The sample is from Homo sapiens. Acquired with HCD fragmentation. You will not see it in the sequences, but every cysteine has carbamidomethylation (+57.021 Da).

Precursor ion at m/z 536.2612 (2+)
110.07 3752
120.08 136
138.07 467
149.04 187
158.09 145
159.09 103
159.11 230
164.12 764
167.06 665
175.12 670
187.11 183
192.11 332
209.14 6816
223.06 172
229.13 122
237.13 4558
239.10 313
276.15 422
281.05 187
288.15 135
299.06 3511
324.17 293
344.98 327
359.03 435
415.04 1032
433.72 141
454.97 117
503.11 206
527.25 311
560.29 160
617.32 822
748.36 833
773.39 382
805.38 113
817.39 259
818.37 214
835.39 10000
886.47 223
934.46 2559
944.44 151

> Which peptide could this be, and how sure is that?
{"HVSMGGWAAR": "99%"}

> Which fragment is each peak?
175.12 [y(1)]; 560.29 [y(5)]; 617.32 [y(6)]; 748.36 [y(7)]; 835.39 [y(8)]; 934.46 [y(9)]; 237.13 [b(2)]; 324.17 [b(3)]; 158.09 [y(1)-NH3]; 229.13 [y(2)-NH3]; 818.37 [y(8)-NH3]; 209.14 [a(2)]; 527.25 [parent-H2O²⁺]; 159.11 [internal VS-CO]; 187.11 [internal VS]; 110.07 [Imm-H]; 159.09 [Imm-W]

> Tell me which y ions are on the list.
y1, y5, y6, y7, y8 and y9.

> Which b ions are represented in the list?
b2 and b3.